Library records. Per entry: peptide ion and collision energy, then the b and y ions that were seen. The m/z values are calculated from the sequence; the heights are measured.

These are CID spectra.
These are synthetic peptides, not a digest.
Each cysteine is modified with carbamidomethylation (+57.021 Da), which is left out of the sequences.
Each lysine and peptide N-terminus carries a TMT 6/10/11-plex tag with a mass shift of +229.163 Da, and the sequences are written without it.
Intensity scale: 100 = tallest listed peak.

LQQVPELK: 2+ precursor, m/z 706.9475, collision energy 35
343.254 16 b1
358.231 1 y4++
376.276 16 y1
471.313 18 b2
489.360 34 y2
599.371 56 b3
618.402 4 y3
715.455 100 y4
814.524 20 y5
924.535 20 b6
942.582 12 y6
1037.619 10 b7
1070.641 15 y7

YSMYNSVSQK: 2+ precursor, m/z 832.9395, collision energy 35
376.276 42 y1
393.234 39 b1
480.266 43 b2
504.334 24 y2
591.366 100 y3
593.310 9 y8++
611.306 44 b3
690.435 30 y4
774.369 45 b4
777.467 50 y5
888.412 38 b5
891.510 53 y6
975.444 34 b6
1054.573 59 y7
1074.513 53 b7
1161.545 22 b8
1185.614 33 y8
1272.646 81 y9
1289.603 23 b9

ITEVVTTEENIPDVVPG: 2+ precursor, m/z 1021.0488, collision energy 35
583.309 15 y6
672.413 3 b4
696.393 3 y7
771.481 7 b5
872.529 4 b6
939.478 1 y9
973.577 3 b7
1102.619 4 b8
1231.662 3 b9
1345.705 4 b10
1458.789 100 b11
1769.937 8 b14
1869.005 13 b15

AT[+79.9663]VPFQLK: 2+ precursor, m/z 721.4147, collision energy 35
301.207 5 b1
376.276 8 y1
482.221 13 b2
489.360 6 y2
581.290 8 b3
617.418 3 y3
764.487 2 y4
825.411 1 b5
861.540 100 y5
953.469 2 b6
960.608 64 y6
1066.554 2 b7

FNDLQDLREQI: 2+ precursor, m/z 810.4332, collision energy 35
377.239 3 b1
451.241 1 y7++
491.282 3 b2
545.304 9 y4
565.296 11 y9++
606.308 48 b3
616.335 7 b8++
658.388 100 y5
680.857 12 b9++
719.393 6 b4
744.886 24 b10++
773.415 3 y6
847.451 7 b5
901.474 4 y7
962.478 98 b6
1014.558 38 y8
1075.562 4 b7
1129.585 2 y9
1243.628 5 y10

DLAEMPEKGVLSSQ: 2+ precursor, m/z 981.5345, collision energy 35
345.197 30 b1
458.281 28 b2
529.318 28 b3
658.361 81 b4
686.881 18 b8++
715.392 42 b9++
717.379 1 y11++
764.926 64 b10++
789.401 70 b5
821.468 100 b11++
864.984 53 b12++
886.454 5 b6
908.500 37 b13++
947.572 24 y7
1015.497 18 b7
1076.615 4 y8
1173.668 88 y9
1304.708 35 y10
1372.755 7 b8
1429.776 2 b9
1433.751 14 y11
1504.788 13 y12
1528.844 4 b10
1617.872 10 y13
1641.929 2 b11

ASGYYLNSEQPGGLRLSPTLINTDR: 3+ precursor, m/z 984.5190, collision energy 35
301.207 1 b1
388.239 1 b2
445.261 4 b3
505.237 2 y4
608.324 8 b4
618.321 2 y5
728.418 3 y13++
731.405 2 y6
756.928 3 y14++
771.387 14 b5
805.455 14 y15++
832.452 2 y7
869.484 38 y16++
884.472 14 b6
911.968 8 b15++
929.505 10 y8
934.005 5 y17++
968.510 7 b16++
977.521 2 y18++
998.514 9 b7
1012.026 6 b17++
1016.537 5 y9
1034.543 9 y19++
1060.552 3 b18++
1085.547 5 b8
1091.085 12 y20++
1111.076 4 b19++
1129.621 7 y10
1167.618 13 b20++
1172.616 12 y21++
1214.589 22 b9
1224.160 11 b21++
1254.148 7 y22++
1281.182 9 b22++
1282.659 16 y23++
1326.175 29 y24++
1331.706 3 b23++
1342.648 17 b10
1389.219 100 b24++
1398.806 53 y12
1496.722 1 b12
1553.743 1 b13
1609.902 1 y15

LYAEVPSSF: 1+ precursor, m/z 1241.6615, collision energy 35
437.203 2 y4
506.318 16 b2
577.355 19 b3
706.397 92 b4
805.466 100 b5
899.415 1 y8
902.518 3 b6
989.551 6 b7
1076.583 12 b8

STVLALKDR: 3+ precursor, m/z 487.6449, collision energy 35
175.119 15 y1
317.202 2 b1
380.748 2 y4++
416.266 6 y5++
418.250 2 b2
472.808 15 y6++
517.318 8 b3
522.342 3 y7++
572.866 6 y8++
586.394 11 b7++
630.402 9 b4
643.908 100 b8++
647.404 1 y3
701.440 4 b5
814.524 3 b6
831.525 1 y5

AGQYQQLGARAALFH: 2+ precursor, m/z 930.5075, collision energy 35
301.207 3 b1
303.145 3 y2
358.229 2 b2
416.229 1 y3
486.287 9 b3
487.266 2 y4
558.303 2 y5
649.351 7 b4
651.859 10 b10++
687.867 5 y12++
714.405 7 y6
722.897 29 b12++
777.409 10 b5
779.439 56 b13++
780.408 6 y14++
785.442 2 y7
842.463 15 y8
852.973 100 b14++
905.468 15 b6
955.547 7 y9
1018.552 15 b7
1075.573 6 b8
1083.606 7 y10
1146.610 7 b9
1211.664 6 y11
1302.712 3 b10
1373.749 2 b11
1374.728 8 y12
1444.786 3 b12
1502.786 1 y13
1557.870 6 b13
1559.808 10 y14
1704.938 16 b14

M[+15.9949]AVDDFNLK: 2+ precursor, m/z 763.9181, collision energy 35
376.276 25 y1
377.206 13 b1
433.253 1 y5++
448.243 8 b2
489.360 11 y2
490.766 2 y6++
547.311 17 b3
575.819 3 y8++
603.403 11 y3
662.338 46 b4
750.471 100 y4
777.365 53 b5
865.498 77 y5
924.433 3 b6
980.525 32 y6
1038.476 6 b7
1079.593 12 y7
1150.631 25 y8
1151.560 24 b8

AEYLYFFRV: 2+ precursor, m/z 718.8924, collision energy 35
274.187 3 y2
301.207 15 b1
421.256 5 y3
430.250 42 b2
568.324 12 y4
568.792 3 y8++
593.313 28 b3
660.353 100 b8++
706.397 49 b4
731.388 17 y5
844.472 18 y6
869.461 85 b5
1007.535 48 y7
1016.529 61 b6
1136.578 28 y8
1163.597 21 b7

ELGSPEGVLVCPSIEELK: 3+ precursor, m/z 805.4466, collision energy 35
359.213 6 b1
374.226 3 y4++
376.276 65 y1
430.768 7 y5++
472.297 6 b2
474.284 7 y6++
489.360 40 y2
522.811 65 y7++
529.318 12 b3
602.826 79 y8++
616.350 15 b4
618.402 32 y3
652.360 35 y9++
708.902 37 y10++
713.403 12 b5
747.445 47 y4
758.436 18 y11++
786.947 100 y12++
842.446 18 b6
851.468 10 y13++
860.529 9 y5
899.467 19 b7
899.995 15 y14++
943.511 9 y15++
947.561 13 y6
972.021 4 y16++
998.536 47 b8
1028.563 7 y17++
1044.614 84 y7
1111.620 28 b9
1204.645 47 y8
1210.688 46 b10
1303.713 13 y9
1370.719 22 b11
1416.797 3 y10